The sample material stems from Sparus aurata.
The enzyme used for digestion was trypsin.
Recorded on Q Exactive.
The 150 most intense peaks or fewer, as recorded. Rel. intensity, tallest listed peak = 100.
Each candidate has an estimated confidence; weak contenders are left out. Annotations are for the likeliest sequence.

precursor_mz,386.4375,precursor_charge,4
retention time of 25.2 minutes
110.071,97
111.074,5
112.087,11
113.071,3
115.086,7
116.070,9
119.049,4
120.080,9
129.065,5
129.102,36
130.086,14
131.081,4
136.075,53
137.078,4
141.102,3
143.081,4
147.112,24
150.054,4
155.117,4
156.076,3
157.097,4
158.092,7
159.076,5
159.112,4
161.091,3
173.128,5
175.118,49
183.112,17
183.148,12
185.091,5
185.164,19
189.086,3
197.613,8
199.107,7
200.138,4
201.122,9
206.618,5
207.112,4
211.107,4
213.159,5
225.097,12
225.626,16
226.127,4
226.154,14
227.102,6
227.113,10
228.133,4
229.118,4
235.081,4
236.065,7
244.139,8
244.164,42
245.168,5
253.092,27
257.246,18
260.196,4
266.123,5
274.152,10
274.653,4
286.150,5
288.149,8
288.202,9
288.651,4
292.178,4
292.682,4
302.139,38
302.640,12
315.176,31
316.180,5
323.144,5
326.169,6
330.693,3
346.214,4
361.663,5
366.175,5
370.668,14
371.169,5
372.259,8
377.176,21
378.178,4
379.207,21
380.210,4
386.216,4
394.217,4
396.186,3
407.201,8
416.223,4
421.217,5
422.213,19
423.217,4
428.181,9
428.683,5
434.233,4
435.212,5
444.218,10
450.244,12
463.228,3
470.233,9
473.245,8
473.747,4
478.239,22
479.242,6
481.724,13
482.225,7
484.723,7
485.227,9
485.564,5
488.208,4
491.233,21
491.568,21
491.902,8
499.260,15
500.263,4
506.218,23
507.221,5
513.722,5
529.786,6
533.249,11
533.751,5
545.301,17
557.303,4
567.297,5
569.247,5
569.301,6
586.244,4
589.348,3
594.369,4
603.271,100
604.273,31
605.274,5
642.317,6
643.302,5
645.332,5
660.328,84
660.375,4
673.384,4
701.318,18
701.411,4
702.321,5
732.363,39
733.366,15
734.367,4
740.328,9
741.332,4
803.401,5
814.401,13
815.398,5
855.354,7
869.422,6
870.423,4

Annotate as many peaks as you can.
175.118 = y1 +R | 377.176 = y3 +SD | 506.218 = y4 +E | 603.271 = y5 +P | 302.139 = y5 2+ | 740.328 = y6 +H | 370.668 = y6 2+ | 855.354 = y7 +D | 428.181 = y7 2+ | 484.723 = y8 2+ +I | 533.249 = y9 2+ +P | 491.233 = y12 3+ +SRY | 159.076 = b2 +AS | 315.176 = b3 +R | 158.092 = b3 2+ | 478.239 = b4 +Y | 288.149 = b5 2+ +P | 803.401 = b7 +ID | 488.208 = y4-H2O | 586.244 = y5-NH3 | 361.663 = y6-H2O 2+ | 131.081 = a2 | 450.244 = a4 | 326.169 = PID internal | 366.175 = IDH internal | 407.201 = SRY internal | 463.228 = PIDH internal | 110.071 = imm H | 112.087 = imm R-NH3 | 136.075 = imm Y | 111.074 = imm H isotope | 137.078 = imm Y isotope | 288.651 = b5 2+ isotope | 302.640 = y5 2+ isotope | 316.180 = b3 isotope | 371.169 = y6 2+ isotope | 378.178 = y3 isotope | 428.683 = y7 2+ isotope | 479.242 = b4 isotope | 491.568 = y12 3+ isotope | 491.902 = y12 3+ 2nd isotope | 507.221 = y4 isotope | 533.751 = y9 2+ isotope | 604.273 = y5 isotope | 605.274 = y5 2nd isotope | 741.332 = y6 isotope

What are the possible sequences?
ASRYPIDHPESDR
Match probability: 99%

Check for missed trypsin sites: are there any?
Cleavage did not occur after R3; the total is 1.

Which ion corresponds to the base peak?
Peak at m/z 603.271, assigned y5: the last 5 residues (PESDR), charge 1+.